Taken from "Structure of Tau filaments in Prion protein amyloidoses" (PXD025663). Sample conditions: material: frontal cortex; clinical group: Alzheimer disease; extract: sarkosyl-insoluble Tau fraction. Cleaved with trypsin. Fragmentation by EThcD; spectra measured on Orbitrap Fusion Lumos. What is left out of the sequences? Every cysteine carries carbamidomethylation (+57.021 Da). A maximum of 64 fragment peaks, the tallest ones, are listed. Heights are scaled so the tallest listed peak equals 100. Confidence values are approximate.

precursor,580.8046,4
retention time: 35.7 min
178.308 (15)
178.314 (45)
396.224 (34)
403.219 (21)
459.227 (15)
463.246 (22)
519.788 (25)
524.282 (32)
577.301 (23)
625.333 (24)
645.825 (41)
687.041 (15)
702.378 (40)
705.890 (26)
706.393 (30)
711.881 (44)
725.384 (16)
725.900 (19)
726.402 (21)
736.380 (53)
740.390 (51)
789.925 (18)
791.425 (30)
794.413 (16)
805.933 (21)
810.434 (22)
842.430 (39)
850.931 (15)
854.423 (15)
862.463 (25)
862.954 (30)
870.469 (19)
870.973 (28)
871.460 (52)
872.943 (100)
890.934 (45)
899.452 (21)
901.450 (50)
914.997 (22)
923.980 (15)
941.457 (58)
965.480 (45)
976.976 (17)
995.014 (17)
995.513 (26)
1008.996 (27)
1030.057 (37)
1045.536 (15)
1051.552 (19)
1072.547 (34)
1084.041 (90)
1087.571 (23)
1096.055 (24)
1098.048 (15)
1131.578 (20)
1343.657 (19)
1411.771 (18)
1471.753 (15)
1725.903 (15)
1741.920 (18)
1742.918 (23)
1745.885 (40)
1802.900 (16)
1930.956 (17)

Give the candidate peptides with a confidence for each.
  MDLVTYFGKRPPGVLHCTTK (high)

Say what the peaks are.
459.227 b4, 577.301 c5, 625.333 z11(2+), 711.881 c12(2+), 725.900 y13(2+), 726.402 y13(2+) isotope, 740.390 c13(2+), 789.925 c14(2+), 791.425 z14(2+), 842.430 z7, 899.452 z8, 914.997 c16(2+), 995.014 c17(2+), 995.513 c17(2+) isotope, 1045.536 c18(2+), 1072.547 c9, 1096.055 c19(2+), 1742.918 y15-H2O

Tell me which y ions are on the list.
y13.

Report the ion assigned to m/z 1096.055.
The peak at m/z 1096.055 belongs to c19(2+), i.e. the first 19 residues (MDLVTYFGKRPPGVLHCTT), charge 2+.

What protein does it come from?
2',3'-cyclic-nucleotide 3'-phosphodiesterase (CNP, P09543), residues 236 to 255.